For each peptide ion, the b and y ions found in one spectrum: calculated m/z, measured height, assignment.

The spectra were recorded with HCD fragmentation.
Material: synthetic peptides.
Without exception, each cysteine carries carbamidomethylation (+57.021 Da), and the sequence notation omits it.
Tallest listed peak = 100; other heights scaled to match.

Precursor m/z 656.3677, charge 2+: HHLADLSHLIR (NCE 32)
175.119:12 = y1
275.125:69 = b2
288.203:2 = y2
388.209:7 = b3
401.287:3 = y3
456.228:2 = b8++
459.246:2 = b4
512.770:1 = b9++
519.309:3 = y9++
538.346:4 = y4
569.312:2 = b10++
574.273:5 = b5
587.838:66 = y10++
625.378:13 = y5
687.357:1 = b6
738.462:28 = y6
774.389:2 = b7
853.489:14 = y7
911.448:1 = b8
924.526:64 = y8
1024.532:1 = b9
1037.610:100 = y9
1137.616:2 = b10
1174.669:14 = y10

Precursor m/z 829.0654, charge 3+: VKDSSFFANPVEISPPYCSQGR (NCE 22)
175.119:1 = y1
228.171:1 = b2
232.140:3 = y2
343.198:1 = b3
434.193:3 = y7++
447.231:1 = y4
482.719:100 = y8++
498.743:2 = b9++
517.262:1 = b5
526.235:15 = y9++
547.269:5 = b10++
596.803:4 = b11++
607.262:1 = y5
661.325:14 = b12++
664.330:2 = b6
717.867:11 = b13++
745.359:8 = y13++
761.383:24 = b14++
770.325:1 = y6
802.380:1 = y14++
809.909:3 = b15++
811.398:4 = b7
867.378:17 = y7
882.436:3 = b8
911.433:1 = y16++
964.431:79 = y8
996.479:10 = b9
1051.463:22 = y9
1164.547:6 = y10
1192.600:3 = b11
1293.589:8 = y11
1321.642:6 = b12
1434.726:3 = b13
1521.758:12 = b14

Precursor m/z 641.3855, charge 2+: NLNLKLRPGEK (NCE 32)
147.113:34 = y1
228.134:100 = b2
342.177:52 = b3
430.230:63 = y4
455.261:22 = b4
527.822:87 = y9++
568.333:12 = b10++
584.364:30 = y10++
586.331:30 = y5
696.440:11 = b6
699.415:80 = y6
827.510:89 = y7
852.541:34 = b7
940.594:51 = y8
1054.637:83 = y9

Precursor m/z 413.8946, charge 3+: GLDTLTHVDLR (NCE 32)
171.113:45 = b2
175.119:30 = y1
286.140:6 = b3
288.203:95 = y2
320.182:78 = y5++
370.706:53 = y6++
387.187:2 = b4
403.230:34 = y3
427.248:17 = y7++
477.772:16 = y8++
502.298:78 = y4
535.285:28 = y9++
639.357:97 = y5
740.405:100 = y6
853.489:20 = y7

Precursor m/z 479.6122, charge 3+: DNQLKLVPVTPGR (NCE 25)
165.100:4 = y3++
175.119:2 = y1
215.624:3 = y4++
230.077:3 = b2
232.140:1 = y2
300.161:1 = b5++
313.685:97 = y6++
329.193:25 = y3
356.703:4 = b6++
358.136:9 = b3
363.219:2 = y7++
406.237:3 = b7++
430.241:41 = y4
454.764:8 = b8++
471.220:13 = b4
483.808:2 = y9++
504.298:1 = b9++
529.309:16 = y5
540.350:2 = y10++
554.822:1 = b10++
599.315:9 = b5
604.380:2 = y11++
626.362:100 = y6
712.399:57 = b6
725.430:1 = y7
811.467:35 = b7
1007.588:2 = b9
1108.636:1 = b10

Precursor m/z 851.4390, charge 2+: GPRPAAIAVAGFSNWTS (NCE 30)
207.098:16 = y2
311.183:18 = b3
393.177:9 = y3
417.253:13 = b9++
452.772:16 = b10++
481.283:29 = b11++
550.310:18 = b6
554.817:11 = b12++
598.333:21 = b13++
663.394:33 = b7
734.431:63 = b8
748.394:65 = b15++
798.918:10 = b16++
833.499:100 = b9
904.536:75 = b10
961.558:62 = b11
1108.626:57 = b12
1195.658:34 = b13
1309.701:78 = b14

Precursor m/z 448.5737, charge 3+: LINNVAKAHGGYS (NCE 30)
106.050:29 = y1
227.175:28 = b2
269.113:16 = y2
326.135:1 = y3
341.218:4 = b3
360.177:1 = y7++
383.156:5 = y4
395.696:3 = y8++
445.230:7 = y9++
455.261:6 = b4
481.283:1 = b9++
502.251:17 = y10++
509.793:1 = b10++
520.215:18 = y5
538.304:7 = b11++
554.330:3 = b5
559.273:100 = y11++
591.252:19 = y6
615.815:53 = y12++
619.836:1 = b12++
719.347:19 = y7
790.384:60 = y8
889.453:19 = y9
1003.496:9 = y10
1117.538:2 = y11